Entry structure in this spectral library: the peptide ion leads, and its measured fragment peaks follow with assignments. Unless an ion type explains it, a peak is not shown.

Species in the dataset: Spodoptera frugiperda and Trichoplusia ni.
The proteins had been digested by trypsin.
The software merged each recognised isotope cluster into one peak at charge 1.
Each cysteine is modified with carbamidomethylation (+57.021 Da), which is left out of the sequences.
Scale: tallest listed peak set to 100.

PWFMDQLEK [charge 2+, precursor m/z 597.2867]
m/z=256.144, intensity=100, label=a2
m/z=910.433, intensity=89, label=y7
m/z=284.141, intensity=82, label=b2
m/z=120.081, intensity=54, label=Imm-F
m/z=1096.513, intensity=40, label=y8
m/z=159.092, intensity=35, label=Imm-W
m/z=763.365, intensity=32, label=y6
m/z=147.113, intensity=31, label=y1
m/z=129.102, intensity=28, label=y1-H2O
m/z=215.139, intensity=23, label=LE-CO internal
m/z=130.087, intensity=19, label=y1-NH3
m/z=632.328, intensity=19, label=y5
m/z=389.241, intensity=18, label=y3
m/z=517.300, intensity=17, label=y4
m/z=258.145, intensity=17, label=y2-H2O
m/z=375.134, intensity=15, label=MDQ internal
m/z=244.093, intensity=14, label=DQ internal
m/z=276.155, intensity=14, label=y2
m/z=522.201, intensity=11, label=FMDQ internal
m/z=431.207, intensity=11, label=b3
m/z=500.278, intensity=11, label=y4-NH3
m/z=394.141, intensity=8, label=FMD internal
m/z=251.122, intensity=8, label=FM-CO internal
m/z=499.290, intensity=8, label=y4-H2O
m/z=279.117, intensity=8, label=FM internal
m/z=357.177, intensity=7, label=DQL internal
m/z=306.159, intensity=7, label=WF-CO internal
m/z=242.150, intensity=6, label=QL internal
m/z=677.272, intensity=6, label=b5
m/z=334.154, intensity=6, label=WF internal
m/z=488.219, intensity=5, label=MDQL internal
m/z=243.133, intensity=5, label=LE internal
m/z=486.222, intensity=4, label=DQLE internal
Probability correct: 0.99

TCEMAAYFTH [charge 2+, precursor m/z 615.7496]
m/z=156.077, intensity=100, label=y1
m/z=257.124, intensity=58, label=y2
m/z=262.086, intensity=52, label=b2
m/z=110.072, intensity=43, label=Imm-H
m/z=136.076, intensity=31, label=Imm-Y
m/z=404.193, intensity=24, label=y3
m/z=391.127, intensity=23, label=b3
m/z=239.114, intensity=22, label=y2-H2O
m/z=120.081, intensity=17, label=Imm-F
m/z=234.091, intensity=16, label=a2
m/z=567.256, intensity=14, label=y4
m/z=709.330, intensity=13, label=y6
m/z=638.293, intensity=12, label=y5
m/z=133.043, intensity=11, label=Imm-C(cam)
m/z=840.368, intensity=10, label=y7
m/z=306.144, intensity=9, label=AAY internal
m/z=314.116, intensity=8, label=EMA-H2O internal
m/z=274.125, intensity=7, label=MAA internal
m/z=421.121, intensity=7, label=CEM internal
m/z=332.127, intensity=6, label=EMA internal
m/z=403.163, intensity=5, label=EMAA internal
m/z=969.410, intensity=5, label=y8
m/z=386.185, intensity=5, label=y3-H2O
m/z=549.243, intensity=3, label=y4-H2O
m/z=951.401, intensity=3, label=y8-H2O
Probability correct: 0.99